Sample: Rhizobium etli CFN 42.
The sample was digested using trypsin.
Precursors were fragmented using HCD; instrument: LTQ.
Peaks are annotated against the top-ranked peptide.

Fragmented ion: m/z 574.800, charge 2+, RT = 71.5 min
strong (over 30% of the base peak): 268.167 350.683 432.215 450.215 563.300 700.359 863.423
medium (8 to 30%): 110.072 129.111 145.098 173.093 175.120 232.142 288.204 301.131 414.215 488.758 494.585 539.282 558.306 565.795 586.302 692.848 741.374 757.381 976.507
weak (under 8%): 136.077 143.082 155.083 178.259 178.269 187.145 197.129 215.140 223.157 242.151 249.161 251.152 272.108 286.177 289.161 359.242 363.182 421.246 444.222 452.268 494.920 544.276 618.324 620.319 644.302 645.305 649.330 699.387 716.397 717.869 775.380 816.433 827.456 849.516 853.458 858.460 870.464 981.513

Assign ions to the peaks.
175.120 is y1 +R, 232.142 is y2 +G, 363.182 is y3 +M, 450.215 is y4 +S, 563.300 is y5 +L, 700.359 is y6 +H, 350.683 is y6++, 863.423 is y7 +Y, 432.215 is y7++, 976.507 is y8 +L, 488.758 is y8++, 539.282 is y9++ +T, 173.093 is b2 +AT, 286.177 is b3 +L, 586.302 is b5 +YH, 699.387 is b6 +L, 155.083 is b2-H2O, 268.167 is b3-H2O, 145.098 is a2, 558.306 is a5, 565.795 is p-H2O++, 187.145 is TL-CO internal, 197.129 is TL-H2O internal, 215.140 is TL internal, 223.157 is HL-CO internal, 251.152 is HL internal, 301.131 is YH internal, 414.215 is LYH internal, 110.072 is immonium H, 136.077 is immonium Y

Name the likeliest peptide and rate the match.
ATLYHLSMGR
Estimated confidence: 99%

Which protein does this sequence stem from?
Uridylate kinase (pyrH, Q2K8Y5), residues 119 to 128.

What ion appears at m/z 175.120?
The ion y1 accounts for m/z 175.120: the last residue (R), charge 1+.

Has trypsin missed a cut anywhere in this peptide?
It has none.

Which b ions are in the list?
b2, b3, b5 and b6.